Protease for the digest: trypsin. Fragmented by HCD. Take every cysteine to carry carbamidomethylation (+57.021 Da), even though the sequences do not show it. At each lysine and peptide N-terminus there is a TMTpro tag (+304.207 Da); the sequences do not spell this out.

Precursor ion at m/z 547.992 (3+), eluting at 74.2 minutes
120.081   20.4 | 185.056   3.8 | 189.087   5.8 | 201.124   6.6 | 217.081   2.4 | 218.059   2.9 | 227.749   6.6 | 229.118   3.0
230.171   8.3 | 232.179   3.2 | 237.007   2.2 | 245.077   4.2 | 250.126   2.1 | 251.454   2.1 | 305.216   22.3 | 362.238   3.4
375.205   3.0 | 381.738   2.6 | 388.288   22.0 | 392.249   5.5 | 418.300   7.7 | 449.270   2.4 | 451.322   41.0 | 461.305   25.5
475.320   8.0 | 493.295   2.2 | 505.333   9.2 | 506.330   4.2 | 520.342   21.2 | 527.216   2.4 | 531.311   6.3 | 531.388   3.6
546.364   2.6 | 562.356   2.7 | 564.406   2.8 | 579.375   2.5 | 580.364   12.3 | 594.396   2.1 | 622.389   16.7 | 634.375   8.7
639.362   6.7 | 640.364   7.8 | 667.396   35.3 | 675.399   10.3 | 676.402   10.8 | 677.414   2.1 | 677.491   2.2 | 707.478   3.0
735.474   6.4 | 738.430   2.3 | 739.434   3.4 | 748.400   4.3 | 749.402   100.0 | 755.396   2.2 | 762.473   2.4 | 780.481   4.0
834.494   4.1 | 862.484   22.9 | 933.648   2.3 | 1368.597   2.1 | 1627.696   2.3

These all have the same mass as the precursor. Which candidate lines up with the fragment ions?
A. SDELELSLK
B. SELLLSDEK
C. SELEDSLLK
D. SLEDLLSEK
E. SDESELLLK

Chosen: D (SLEDLLSEK). The b and y ions that match come to 4 for A, 4 for B, 5 for C, 9 for D and 4 for E.

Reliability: 0.99
Annotated peaks: {"189.087": "SE-CO internal", "201.124": "LS internal", "217.081": "SE internal", "229.118": "DL internal", "245.077": "ED internal", "305.216": "tag ion", "381.738": "y4-H2O++", "392.249": "b1", "451.322": "y1", "505.333": "b2", "562.356": "y2-H2O", "580.364": "y2", "634.375": "b3", "667.396": "y3", "749.402": "b4", "762.473": "y4-H2O", "780.481": "y4", "834.494": "a5", "862.484": "b5"}